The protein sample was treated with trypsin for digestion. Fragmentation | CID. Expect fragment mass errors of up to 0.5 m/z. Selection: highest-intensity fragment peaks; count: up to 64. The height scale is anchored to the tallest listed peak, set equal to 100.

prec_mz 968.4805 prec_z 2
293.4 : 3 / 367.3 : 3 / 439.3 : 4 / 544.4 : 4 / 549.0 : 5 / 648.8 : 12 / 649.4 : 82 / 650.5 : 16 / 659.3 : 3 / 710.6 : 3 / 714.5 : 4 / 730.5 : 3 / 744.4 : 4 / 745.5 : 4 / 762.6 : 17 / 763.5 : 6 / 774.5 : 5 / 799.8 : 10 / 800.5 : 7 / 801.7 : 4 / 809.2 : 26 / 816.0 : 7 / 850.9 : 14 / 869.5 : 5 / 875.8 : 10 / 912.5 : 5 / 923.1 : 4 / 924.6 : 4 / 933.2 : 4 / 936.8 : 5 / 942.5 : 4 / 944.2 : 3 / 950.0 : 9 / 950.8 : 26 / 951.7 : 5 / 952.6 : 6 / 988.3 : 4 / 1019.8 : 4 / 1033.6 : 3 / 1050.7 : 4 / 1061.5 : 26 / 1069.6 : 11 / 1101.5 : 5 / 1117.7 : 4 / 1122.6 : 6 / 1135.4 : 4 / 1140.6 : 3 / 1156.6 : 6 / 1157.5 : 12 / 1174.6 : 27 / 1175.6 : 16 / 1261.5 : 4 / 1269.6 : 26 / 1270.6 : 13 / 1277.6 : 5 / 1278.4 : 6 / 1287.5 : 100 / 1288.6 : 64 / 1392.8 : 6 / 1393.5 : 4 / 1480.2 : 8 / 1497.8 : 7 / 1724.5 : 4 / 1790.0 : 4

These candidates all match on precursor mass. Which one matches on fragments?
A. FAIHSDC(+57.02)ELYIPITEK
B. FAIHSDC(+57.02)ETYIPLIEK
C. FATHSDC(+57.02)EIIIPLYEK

(C)
Ion matches (b and y): 1 for A, 4 for B and 17 for C.

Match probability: 99%
Fragment annotation:
649.4  y_5
1174.6  b_10
1061.5  b_9
809.2  y_13^2+
1269.6  b_11-H2O
762.6  y_6
650.5  y_5 13C
1175.6  b_10 13C
1270.6  b_11-H2O 13C
1157.5  b_10-NH3
1497.8  b_13
763.5  y_6 13C
1392.8  y_11
1156.6  b_10-H2O
1277.6  y_10
544.4  b_5
1790.0  b_15
1117.7  y_9
745.5  y_6-NH3
744.4  y_6-H2O
659.3  b_6
1033.6  a_9